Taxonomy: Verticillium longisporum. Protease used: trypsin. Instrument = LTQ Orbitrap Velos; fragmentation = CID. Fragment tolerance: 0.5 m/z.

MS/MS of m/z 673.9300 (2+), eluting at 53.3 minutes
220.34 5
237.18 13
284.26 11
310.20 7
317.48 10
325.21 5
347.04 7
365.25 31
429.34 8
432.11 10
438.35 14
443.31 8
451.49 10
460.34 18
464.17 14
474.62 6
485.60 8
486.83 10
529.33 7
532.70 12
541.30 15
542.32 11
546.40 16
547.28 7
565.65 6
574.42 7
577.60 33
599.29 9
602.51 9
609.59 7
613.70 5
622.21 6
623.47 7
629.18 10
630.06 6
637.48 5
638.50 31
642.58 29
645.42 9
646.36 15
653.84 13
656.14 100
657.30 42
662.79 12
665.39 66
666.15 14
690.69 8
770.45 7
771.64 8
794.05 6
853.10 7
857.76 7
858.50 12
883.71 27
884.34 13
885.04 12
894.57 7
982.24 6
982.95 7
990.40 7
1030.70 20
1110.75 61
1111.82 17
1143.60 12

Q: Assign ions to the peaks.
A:
317.48	y3+
770.45	y7+
883.71	y8+
1110.75	y10+
237.18	b2+
365.25	b3+
464.17	b4+
577.60	b5+
690.69	b6+
1030.70	b9+
1143.60	b10+
347.04	b3-H2O+
665.39	precursor-H2O++
1111.82	y10+ isotope

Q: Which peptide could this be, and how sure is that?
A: VHQVLLNILIGK
Certainty: 99%
Also possible: none in contention